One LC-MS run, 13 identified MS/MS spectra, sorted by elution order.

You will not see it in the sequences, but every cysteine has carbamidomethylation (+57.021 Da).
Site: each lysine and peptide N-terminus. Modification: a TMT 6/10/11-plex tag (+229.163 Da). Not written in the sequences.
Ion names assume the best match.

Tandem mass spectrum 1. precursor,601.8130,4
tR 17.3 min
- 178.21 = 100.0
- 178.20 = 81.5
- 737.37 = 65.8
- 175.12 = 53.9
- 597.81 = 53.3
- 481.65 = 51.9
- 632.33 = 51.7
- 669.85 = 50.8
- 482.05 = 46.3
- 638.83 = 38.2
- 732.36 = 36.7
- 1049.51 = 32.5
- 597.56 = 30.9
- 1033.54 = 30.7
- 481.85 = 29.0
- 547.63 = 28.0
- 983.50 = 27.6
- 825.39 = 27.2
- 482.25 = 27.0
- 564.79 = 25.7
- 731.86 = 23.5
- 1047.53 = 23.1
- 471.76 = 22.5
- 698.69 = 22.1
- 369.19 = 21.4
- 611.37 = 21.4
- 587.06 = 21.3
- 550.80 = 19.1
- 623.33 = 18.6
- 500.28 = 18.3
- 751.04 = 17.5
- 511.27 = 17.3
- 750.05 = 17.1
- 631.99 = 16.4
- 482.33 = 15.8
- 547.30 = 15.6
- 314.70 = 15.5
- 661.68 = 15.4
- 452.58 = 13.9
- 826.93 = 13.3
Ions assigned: {"175.12": "y1", "314.70": "b3^2", "369.19": "y6^2", "452.58": "b10^3", "471.76": "b6^2", "482.33": "b2-NH3", "500.28": "b7^2", "511.27": "y4", "564.79": "b8^2", "597.56": "precursor-NH3^4", "597.81": "precursor-NH3^4 isotope", "611.37": "b3-NH3", "631.99": "b15^3", "638.83": "y11^2", "669.85": "b10-NH3^2", "731.86": "y13^2", "732.36": "y13^2 isotope", "737.37": "y6", "1049.51": "y9"}
Best candidate: RLEQGEGEARPSQPEAQHR (probable)
Mass error: +0.9 ppm
From protein: Golgin subfamily A member 4 (Golga4, Q91VW5)
Neutral mass: 2403.223 Da
Order not shown by the fragments: R1-E3, Q4-E6, A9-R10, P11-Q13, P14-E15, A16-H18

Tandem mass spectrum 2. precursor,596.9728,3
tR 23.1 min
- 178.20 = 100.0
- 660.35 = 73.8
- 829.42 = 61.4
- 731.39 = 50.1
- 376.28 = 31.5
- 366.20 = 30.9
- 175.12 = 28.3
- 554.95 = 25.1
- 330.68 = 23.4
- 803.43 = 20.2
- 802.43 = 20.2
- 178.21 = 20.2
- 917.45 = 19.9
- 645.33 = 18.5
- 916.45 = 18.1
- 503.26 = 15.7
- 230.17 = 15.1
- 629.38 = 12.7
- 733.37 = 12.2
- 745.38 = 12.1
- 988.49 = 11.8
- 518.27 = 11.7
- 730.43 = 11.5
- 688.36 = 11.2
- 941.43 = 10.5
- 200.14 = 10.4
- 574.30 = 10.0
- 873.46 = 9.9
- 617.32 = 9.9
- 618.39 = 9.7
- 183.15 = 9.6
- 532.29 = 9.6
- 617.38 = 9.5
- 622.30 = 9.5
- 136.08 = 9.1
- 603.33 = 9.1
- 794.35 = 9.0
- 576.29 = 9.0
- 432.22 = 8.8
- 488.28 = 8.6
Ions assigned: {"175.12": "y1", "230.17": "intact tag", "432.22": "y4", "503.26": "y5", "532.29": "b4", "574.30": "y6", "603.33": "b5", "645.33": "y7", "660.35": "b6", "731.39": "b7", "802.43": "b8", "803.43": "b8 isotope", "829.42": "y9", "873.46": "b9", "916.45": "y10", "917.45": "y10 isotope"}
Best candidate: ASGSAGAAASPSAAAAGER (confident)
Mass error: +0.0 ppm
From protein: Stromal interaction molecule 2 (Stim2, P83093)
Neutral mass: 1787.897 Da
Order not shown by the fragments: A1-S4, P11-S12, A16-E18

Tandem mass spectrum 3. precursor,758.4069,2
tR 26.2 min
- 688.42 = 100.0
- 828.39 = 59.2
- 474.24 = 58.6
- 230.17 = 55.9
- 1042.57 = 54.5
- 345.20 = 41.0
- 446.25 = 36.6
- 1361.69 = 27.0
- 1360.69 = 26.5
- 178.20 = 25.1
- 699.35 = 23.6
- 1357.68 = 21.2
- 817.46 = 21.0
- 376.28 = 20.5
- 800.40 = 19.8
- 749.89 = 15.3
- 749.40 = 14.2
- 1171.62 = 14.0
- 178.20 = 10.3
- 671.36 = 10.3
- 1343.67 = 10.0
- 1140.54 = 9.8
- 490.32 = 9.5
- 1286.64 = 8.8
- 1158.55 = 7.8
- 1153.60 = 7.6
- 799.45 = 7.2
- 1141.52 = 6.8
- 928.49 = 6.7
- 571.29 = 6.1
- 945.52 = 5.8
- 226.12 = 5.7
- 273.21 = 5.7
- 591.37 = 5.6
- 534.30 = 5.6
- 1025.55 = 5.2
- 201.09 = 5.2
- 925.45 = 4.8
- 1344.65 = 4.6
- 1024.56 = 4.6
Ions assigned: {"226.12": "internal PQ", "230.17": "intact tag", "345.20": "b1", "376.28": "y1", "446.25": "a2", "474.24": "b2", "490.32": "y2", "571.29": "b3", "591.37": "y3", "671.36": "a4", "688.42": "y4", "699.35": "b4", "749.40": "precursor-H2O^2", "749.89": "precursor-NH3^2", "799.45": "y5-H2O", "800.40": "a5", "817.46": "y5", "828.39": "b5", "925.45": "b6", "928.49": "y6-NH3", "945.52": "y6", "1024.56": "y7-H2O", "1025.55": "y7-NH3", "1042.57": "y7", "1140.54": "b8", "1153.60": "y8-H2O", "1171.62": "y8"}
Best candidate: DEPQEPTNK (confident)
Mass error: +0.7 ppm
From protein: Nucleoprotein TPR (Tpr, F6ZDS4)
Neutral mass: 1514.799 Da
Order not shown by the fragments: none

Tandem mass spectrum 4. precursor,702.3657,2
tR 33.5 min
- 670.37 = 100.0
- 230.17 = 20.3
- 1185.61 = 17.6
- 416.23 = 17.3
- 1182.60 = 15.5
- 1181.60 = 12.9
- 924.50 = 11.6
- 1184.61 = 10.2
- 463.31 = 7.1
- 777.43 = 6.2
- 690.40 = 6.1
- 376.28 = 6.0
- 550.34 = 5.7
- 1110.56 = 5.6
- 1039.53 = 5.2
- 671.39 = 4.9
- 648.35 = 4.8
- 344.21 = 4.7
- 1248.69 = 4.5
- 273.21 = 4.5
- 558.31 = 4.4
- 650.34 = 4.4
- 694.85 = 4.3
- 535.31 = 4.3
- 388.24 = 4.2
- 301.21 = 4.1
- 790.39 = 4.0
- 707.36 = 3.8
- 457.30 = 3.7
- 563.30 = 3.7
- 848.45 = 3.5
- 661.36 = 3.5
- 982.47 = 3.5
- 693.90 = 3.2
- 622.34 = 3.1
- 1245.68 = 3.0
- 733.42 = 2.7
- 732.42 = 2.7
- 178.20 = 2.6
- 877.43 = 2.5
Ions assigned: {"230.17": "intact tag", "273.21": "a1", "301.21": "b1", "376.28": "y1", "388.24": "a2", "416.23": "b2", "463.31": "y2", "535.31": "a3", "550.34": "y3", "563.30": "b3", "622.34": "a4", "650.34": "b4", "670.37": "precursor-CH4SO^2", "690.40": "y5-CH4SO", "707.36": "b5", "777.43": "y6-CH4SO", "790.39": "b6-CH4SO", "877.43": "b7-CH4SO", "924.50": "y7-CH4SO", "1039.53": "y8-CH4SO"}
Best candidate: ADFSGM[+15.9949]SSK (confident)
Mass error: +0.0 ppm
Neutral mass: 1402.717 Da
Order not shown by the fragments: none

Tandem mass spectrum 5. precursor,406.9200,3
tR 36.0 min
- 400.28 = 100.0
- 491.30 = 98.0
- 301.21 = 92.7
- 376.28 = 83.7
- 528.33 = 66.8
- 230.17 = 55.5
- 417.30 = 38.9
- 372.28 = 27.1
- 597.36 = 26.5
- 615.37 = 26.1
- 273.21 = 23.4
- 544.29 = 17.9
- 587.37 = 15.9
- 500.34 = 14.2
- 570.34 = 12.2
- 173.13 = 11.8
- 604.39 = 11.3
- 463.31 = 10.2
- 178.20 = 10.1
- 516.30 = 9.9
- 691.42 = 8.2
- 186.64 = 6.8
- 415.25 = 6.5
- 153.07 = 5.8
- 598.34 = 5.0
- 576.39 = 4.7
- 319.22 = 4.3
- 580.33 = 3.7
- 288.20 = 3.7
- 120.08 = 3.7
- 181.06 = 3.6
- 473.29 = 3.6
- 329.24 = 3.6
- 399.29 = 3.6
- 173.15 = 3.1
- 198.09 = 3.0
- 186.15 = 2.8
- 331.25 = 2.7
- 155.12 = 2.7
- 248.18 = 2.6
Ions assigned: {"230.17": "intact tag", "273.21": "a1", "301.21": "b1", "372.28": "a2", "376.28": "y1", "400.28": "b2", "473.29": "y2-H2O", "491.30": "y2", "500.34": "a3", "528.33": "b3", "587.37": "a4", "597.36": "b4-H2O", "598.34": "b4-NH3", "604.39": "y3", "615.37": "b4", "691.42": "y4"}
Best candidate: AVQSLDK (confident)
Mass error: -0.3 ppm
From protein: Actin-related protein 2/3 complex subunit 5 (Arpc5, Q9CPW4)
Neutral mass: 1217.738 Da
Order not shown by the fragments: none

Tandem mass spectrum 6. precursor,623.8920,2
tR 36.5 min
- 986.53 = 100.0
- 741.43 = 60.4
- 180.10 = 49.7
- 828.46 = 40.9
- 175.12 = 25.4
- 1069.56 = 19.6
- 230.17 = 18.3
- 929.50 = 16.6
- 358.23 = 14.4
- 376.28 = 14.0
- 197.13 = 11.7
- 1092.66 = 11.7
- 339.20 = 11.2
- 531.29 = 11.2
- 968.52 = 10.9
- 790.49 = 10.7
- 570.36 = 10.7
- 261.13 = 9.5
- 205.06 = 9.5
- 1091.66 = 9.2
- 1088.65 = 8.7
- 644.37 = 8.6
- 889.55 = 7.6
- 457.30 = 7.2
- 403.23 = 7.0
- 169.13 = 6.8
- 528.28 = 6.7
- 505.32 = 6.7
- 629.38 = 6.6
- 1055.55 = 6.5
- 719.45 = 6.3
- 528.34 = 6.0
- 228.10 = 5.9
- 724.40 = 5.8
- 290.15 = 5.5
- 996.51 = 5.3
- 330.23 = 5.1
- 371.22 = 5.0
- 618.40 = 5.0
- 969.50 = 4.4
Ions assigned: {"230.17": "intact tag", "330.23": "a1", "358.23": "b1", "376.28": "y1", "457.30": "b2", "505.32": "y2", "528.34": "b3", "618.40": "y3", "629.38": "b4", "719.45": "y4", "790.49": "y5", "889.55": "y6"}
Best candidate: QVATIEK (confident)
Mass error: -0.3 ppm
From protein: Serine/threonine-protein kinase TAO3 (Taok3, Q8BYC6)
Neutral mass: 1245.769 Da
Order not shown by the fragments: none

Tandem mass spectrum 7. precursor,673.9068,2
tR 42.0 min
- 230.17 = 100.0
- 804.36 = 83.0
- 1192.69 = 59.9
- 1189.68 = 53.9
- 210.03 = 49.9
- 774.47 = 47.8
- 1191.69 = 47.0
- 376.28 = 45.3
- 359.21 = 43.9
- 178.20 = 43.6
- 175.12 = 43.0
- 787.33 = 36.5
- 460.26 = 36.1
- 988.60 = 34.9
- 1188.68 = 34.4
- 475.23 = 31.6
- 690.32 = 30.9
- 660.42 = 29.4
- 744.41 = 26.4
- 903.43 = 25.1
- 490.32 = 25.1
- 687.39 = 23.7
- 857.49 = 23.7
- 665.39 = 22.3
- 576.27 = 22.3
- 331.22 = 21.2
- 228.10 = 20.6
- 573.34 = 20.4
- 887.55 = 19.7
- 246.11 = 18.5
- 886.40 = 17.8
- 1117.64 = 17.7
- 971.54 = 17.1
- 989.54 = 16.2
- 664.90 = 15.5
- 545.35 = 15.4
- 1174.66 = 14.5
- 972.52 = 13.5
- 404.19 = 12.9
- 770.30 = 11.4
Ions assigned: {"230.17": "intact tag", "331.22": "a1", "359.21": "b1", "376.28": "y1", "460.26": "b2", "490.32": "y2", "545.35": "a3", "573.34": "b3", "660.42": "y4", "664.90": "precursor-H2O^2", "665.39": "precursor-NH3^2", "687.39": "b4", "744.41": "b5", "774.47": "y5", "857.49": "b6", "887.55": "y6", "971.54": "b7", "988.60": "y7"}
Best candidate: ETINGLNK (confident)
Mass error: +1.4 ppm
From protein: Peptide-N(4)-(N-acetyl-beta-glucosaminyl)asparagine amidase (Ngly1, Q9JI78)
Neutral mass: 1345.799 Da
Order not shown by the fragments: none

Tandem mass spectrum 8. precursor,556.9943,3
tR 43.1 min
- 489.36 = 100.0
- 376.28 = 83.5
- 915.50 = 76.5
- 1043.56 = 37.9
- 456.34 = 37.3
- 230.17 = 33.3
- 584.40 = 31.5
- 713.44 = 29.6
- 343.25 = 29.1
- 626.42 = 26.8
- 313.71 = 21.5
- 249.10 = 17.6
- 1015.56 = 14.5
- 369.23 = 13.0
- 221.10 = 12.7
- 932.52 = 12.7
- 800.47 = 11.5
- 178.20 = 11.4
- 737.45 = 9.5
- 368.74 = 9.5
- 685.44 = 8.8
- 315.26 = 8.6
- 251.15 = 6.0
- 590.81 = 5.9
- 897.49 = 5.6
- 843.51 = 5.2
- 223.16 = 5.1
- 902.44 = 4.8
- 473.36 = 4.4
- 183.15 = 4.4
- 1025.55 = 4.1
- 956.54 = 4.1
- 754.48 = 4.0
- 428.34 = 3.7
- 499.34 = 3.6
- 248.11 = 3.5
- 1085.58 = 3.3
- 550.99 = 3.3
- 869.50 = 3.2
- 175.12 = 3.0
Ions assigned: {"223.16": "internal HL-CO", "230.17": "intact tag", "251.15": "internal HL", "313.71": "y3^2", "315.26": "a1", "343.25": "b1", "369.23": "y4-NH3^2", "376.28": "y1", "428.34": "a2", "456.34": "b2", "489.36": "y2", "550.99": "precursor-H2O^3", "584.40": "b3", "590.81": "b8^2", "626.42": "y3", "685.44": "a4", "713.44": "b4", "737.45": "y4-NH3", "754.48": "y4", "800.47": "b5", "869.50": "y5", "897.49": "b6-H2O", "915.50": "b6", "956.54": "y6", "1015.56": "a7", "1025.55": "b7-H2O", "1043.56": "b7", "1085.58": "y7"}
Best candidate: LIQESDQHLK (confident)
Mass error: -0.1 ppm
From protein: Transcription elongation regulator 1 (Tcerg1, Q8CGF7)
Neutral mass: 1667.961 Da
Order not shown by the fragments: none

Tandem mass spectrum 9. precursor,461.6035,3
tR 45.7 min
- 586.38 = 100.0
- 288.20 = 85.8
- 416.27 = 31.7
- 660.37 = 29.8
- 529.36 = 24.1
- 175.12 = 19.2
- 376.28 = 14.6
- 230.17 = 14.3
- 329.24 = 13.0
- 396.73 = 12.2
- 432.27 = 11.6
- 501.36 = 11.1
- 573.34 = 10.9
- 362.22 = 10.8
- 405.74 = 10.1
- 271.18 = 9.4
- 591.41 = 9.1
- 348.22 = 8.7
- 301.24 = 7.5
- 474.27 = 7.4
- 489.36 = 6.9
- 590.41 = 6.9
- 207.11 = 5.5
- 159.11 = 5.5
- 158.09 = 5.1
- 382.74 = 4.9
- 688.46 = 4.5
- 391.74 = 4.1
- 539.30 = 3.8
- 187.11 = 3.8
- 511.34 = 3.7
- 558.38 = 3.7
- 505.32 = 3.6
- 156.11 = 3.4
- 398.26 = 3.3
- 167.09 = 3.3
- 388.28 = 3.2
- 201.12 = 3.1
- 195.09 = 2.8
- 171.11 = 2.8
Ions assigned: {"158.09": "y1-NH3", "159.11": "internal SV-CO", "167.09": "internal GH-CO", "171.11": "internal LG", "175.12": "y1", "187.11": "internal SV", "195.09": "internal GH", "201.12": "internal SL", "230.17": "intact tag", "271.18": "y2-NH3", "288.20": "y2", "301.24": "a1", "329.24": "b1", "362.22": "b5^2", "388.28": "a2", "396.73": "b6-H2O^2", "398.26": "b2-H2O", "405.74": "b6^2", "416.27": "b2", "474.27": "y4", "501.36": "a3", "511.34": "b3-H2O", "529.36": "b3", "539.30": "b9-H2O^2", "558.38": "a4", "573.34": "y5", "586.38": "b4", "660.37": "y6"}
Best candidate: VSLGHSVADLR (confident)
Mass error: +0.4 ppm
From protein: N-acetylglucosamine-6-phosphate deacetylase (Amdhd2, Q8JZV7)
Neutral mass: 1381.789 Da
Order not shown by the fragments: A8-D9

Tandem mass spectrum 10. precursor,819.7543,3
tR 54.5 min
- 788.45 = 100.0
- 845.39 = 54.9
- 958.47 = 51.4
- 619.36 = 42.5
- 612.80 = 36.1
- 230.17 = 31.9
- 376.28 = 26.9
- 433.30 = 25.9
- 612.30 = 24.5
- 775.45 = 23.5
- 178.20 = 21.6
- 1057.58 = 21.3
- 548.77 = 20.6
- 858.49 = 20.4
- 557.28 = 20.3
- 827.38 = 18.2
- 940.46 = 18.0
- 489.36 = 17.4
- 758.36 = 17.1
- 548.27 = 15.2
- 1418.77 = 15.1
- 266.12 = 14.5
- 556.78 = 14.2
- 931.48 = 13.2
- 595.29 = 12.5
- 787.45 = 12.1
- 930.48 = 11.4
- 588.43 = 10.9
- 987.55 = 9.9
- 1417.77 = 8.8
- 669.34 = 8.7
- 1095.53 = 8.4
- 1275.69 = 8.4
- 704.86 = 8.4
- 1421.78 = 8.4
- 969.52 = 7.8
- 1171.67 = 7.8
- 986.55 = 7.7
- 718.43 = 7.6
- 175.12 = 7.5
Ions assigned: {"230.17": "intact tag", "266.12": "internal HQ", "376.28": "y1", "433.30": "y2", "548.27": "b7^2", "548.77": "b7^2 isotope", "595.29": "b3", "612.30": "b8^2", "612.80": "b8^2 isotope", "619.36": "y4", "718.43": "y5", "758.36": "b4", "775.45": "y6", "827.38": "b5-H2O", "845.39": "b5", "858.49": "y7-CH4SO", "930.48": "a6", "931.48": "a6 isotope", "940.46": "b6-H2O", "958.47": "b6", "986.55": "y8-CH4SO", "1057.58": "y9-CH4SO", "1095.53": "b7"}
Best candidate: DSYYSIHQIAQM[+15.9949]GVGEGK (confident)
Mass error: -0.0 ppm
From protein: Cysteine protease ATG4B (Atg4b, Q8BGE6)
Neutral mass: 2456.241 Da
Order not shown by the fragments: D1-Y3, I9-M12, G15-E16

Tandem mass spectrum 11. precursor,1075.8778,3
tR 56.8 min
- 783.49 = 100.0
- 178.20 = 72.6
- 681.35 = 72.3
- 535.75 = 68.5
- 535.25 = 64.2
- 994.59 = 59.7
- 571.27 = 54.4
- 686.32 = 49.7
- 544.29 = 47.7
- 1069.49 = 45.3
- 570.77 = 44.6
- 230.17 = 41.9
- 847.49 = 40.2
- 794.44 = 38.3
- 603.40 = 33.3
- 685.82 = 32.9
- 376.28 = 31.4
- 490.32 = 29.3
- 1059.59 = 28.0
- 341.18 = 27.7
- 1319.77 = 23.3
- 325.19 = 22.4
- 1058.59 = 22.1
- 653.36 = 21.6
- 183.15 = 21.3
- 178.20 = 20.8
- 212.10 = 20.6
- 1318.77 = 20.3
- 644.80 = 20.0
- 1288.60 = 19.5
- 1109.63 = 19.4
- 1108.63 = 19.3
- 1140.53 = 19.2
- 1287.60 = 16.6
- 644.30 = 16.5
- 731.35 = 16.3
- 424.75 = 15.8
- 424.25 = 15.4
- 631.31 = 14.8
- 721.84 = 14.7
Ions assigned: {"212.10": "internal NP", "230.17": "intact tag", "325.19": "internal PIN", "341.18": "b4^2", "376.28": "y1", "424.25": "y5^2", "424.75": "y5^2 isotope", "490.32": "y2", "535.25": "b7^2", "535.75": "b7^2 isotope", "544.29": "b3", "570.77": "b8^2", "571.27": "b8^2 isotope", "603.40": "y3", "644.30": "b9^2", "644.80": "b9^2 isotope", "653.36": "a4", "681.35": "b4", "685.82": "b10-H2O^2", "686.32": "b10-H2O^2 isotope", "783.49": "y5-CH4SO", "794.44": "b5", "847.49": "y5", "994.59": "y7-CH4SO", "1058.59": "y7", "1059.59": "y7 isotope", "1069.49": "b7", "1108.63": "y8-CH4SO", "1109.63": "y8-CH4SO isotope", "1140.53": "b8", "1287.60": "b9", "1288.60": "b9 isotope", "1318.77": "y10-CH4SO", "1319.77": "y10-CH4SO isotope"}
Best candidate: EANHLCDAFTAQAGQPINPNPM[+15.9949]LNK (probable)
Mass error: +0.1 ppm
From protein: Cytochrome P450 2D9 (Cyp2d9, P11714)
Neutral mass: 3224.612 Da
Order not shown by the fragments: E1-N3, C6-D7, T10-N18, P19-N20, P21-M22

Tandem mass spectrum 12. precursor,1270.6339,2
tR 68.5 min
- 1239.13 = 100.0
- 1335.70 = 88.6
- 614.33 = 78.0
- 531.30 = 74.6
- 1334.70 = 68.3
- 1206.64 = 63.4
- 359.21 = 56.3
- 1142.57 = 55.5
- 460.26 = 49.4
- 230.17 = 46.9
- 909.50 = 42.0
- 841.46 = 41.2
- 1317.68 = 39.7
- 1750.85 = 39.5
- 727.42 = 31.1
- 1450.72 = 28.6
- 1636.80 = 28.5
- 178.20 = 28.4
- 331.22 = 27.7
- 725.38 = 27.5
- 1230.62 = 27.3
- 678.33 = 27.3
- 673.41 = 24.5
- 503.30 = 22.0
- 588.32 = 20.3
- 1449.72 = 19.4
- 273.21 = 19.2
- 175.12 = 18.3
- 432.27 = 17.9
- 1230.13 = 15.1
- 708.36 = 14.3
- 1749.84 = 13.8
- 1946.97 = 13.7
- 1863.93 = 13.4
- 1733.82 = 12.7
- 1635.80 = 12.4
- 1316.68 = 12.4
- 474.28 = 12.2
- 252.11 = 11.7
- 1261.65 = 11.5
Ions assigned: {"175.12": "y1", "230.17": "intact tag", "252.11": "internal HN", "331.22": "a1", "359.21": "b1", "432.27": "a2", "460.26": "b2", "474.28": "y3", "503.30": "a3", "531.30": "b3", "588.32": "y4", "614.33": "b4-CH4SO", "678.33": "b4", "708.36": "y5-NH3", "725.38": "y5", "727.42": "b5-CH4SO", "841.46": "b6-CH4SO", "909.50": "y7", "1142.57": "b8-CH4SO", "1206.64": "y10", "1316.68": "y11-H2O", "1317.68": "y11-NH3", "1334.70": "y11", "1335.70": "y11 isotope", "1449.72": "y12", "1450.72": "y12 isotope", "1635.80": "y13", "1749.84": "y14"}
Best candidate: ETAM[+15.9949]INWDQPAEAIHNWIR (confident)
Mass error: +2.0 ppm
From protein: Cytosolic 10-formyltetrahydrofolate dehydrogenase (Aldh1l1, Q8R0Y6)
Neutral mass: 2539.253 Da
Order not shown by the fragments: P10-E12, A13-I14, W17-I18

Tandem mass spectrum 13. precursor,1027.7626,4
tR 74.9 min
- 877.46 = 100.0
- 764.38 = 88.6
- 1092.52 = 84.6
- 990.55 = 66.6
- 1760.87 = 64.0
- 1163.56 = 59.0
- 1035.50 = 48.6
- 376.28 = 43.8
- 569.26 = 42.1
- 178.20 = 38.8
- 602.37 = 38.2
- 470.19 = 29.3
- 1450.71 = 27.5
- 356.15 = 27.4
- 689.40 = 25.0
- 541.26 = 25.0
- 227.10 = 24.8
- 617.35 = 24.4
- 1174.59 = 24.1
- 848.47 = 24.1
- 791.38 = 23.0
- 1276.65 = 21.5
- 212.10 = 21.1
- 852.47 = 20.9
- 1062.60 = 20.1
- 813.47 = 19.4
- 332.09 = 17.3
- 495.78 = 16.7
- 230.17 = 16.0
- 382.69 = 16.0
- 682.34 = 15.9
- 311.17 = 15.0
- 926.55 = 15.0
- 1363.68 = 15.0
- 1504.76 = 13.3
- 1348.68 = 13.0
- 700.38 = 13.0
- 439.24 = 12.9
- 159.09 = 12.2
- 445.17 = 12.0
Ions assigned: {"212.10": "internal PN", "227.10": "internal PE", "230.17": "intact tag", "311.17": "internal PNV", "356.15": "internal PEE", "470.19": "internal PEEN", "569.26": "internal PEENV", "617.35": "b5", "682.34": "y13^2", "700.38": "b6-CH4SO", "764.38": "b6", "791.38": "y7", "813.47": "b7-CH4SO", "877.46": "b7", "926.55": "b8-CH4SO", "990.55": "b8", "1035.50": "y9", "1092.52": "y10", "1163.56": "y11", "1276.65": "y12", "1363.68": "y13", "1450.71": "y14", "1760.87": "y17"}
Best candidate: ASATGM[+15.9949]IIM[+15.9949]DSVEVPEENVLPNVSSLAGPFGCLNTAR (probable)
Mass error: +1.2 ppm
From protein: Glutaryl-CoA dehydrogenase, mitochondrial (Gcdh, Q60759)
Neutral mass: 4107.021 Da
Order not shown by the fragments: A1-G5, M9-L20, P21-V23, P29-F30, G31-R37

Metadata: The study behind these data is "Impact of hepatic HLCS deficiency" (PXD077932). organism=Mus musculus. Peptides were produced with trypsin as the protease. The fragmentation method was HCD, and the measurements were made on Orbitrap Fusion Lumos.